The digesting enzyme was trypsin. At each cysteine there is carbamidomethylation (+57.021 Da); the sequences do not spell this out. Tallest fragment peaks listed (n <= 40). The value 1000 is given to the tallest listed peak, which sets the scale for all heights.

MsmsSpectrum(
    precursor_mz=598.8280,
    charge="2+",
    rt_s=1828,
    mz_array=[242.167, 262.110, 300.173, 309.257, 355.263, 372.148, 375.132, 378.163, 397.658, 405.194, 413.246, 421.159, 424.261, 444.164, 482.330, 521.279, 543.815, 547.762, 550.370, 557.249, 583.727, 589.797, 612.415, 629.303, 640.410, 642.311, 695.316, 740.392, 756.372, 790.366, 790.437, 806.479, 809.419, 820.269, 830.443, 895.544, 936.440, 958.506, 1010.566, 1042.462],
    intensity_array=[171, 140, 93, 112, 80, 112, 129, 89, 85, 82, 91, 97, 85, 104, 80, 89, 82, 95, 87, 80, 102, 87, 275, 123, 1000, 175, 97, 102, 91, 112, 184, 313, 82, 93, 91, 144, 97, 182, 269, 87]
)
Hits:
#1 RVIISAPSADAP [0.50]
Assigned peaks:
- 640.41: b6
- 806.48: b8-H2O
- 612.42: a6
- 1010.57: b10
- 895.54: b9
- 557.25: y6